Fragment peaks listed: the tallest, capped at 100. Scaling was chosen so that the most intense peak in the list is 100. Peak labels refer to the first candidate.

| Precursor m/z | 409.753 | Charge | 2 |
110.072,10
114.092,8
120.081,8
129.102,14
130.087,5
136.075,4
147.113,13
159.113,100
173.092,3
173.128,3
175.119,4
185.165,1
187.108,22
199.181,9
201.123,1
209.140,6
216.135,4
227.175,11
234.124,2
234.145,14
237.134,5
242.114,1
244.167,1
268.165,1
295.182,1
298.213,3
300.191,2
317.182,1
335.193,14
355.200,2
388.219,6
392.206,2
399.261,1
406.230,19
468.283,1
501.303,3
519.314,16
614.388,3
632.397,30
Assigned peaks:
147.11 y1
234.15 y2
335.19 y3
406.23 y4
519.31 y5
632.40 y6
187.11 b2
300.19 b3
129.10 y1-H2O
130.09 y1-NH3
216.14 y2-H2O
317.18 y3-H2O
388.22 y4-H2O
501.30 y5-H2O
614.39 y6-H2O
159.11 a2
173.09 int AT
199.18 int LL-CO
227.18 int LL
298.21 int LLA
399.26 int LLAT
Peptide: SVLLATSK (prob. 99%)
Elemental formula: C36H67N9O12; Calculated monoisotopic mass: 817.4909 Da

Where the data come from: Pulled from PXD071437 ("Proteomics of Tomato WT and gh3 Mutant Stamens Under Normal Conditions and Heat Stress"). The sample was prepared from Solanum lycopersicum. The sample: strain: Micro-Tom; material: stamens from 10 mm floral buds. Proteolysis: trypsin. Mass spectrometer: Q Exactive.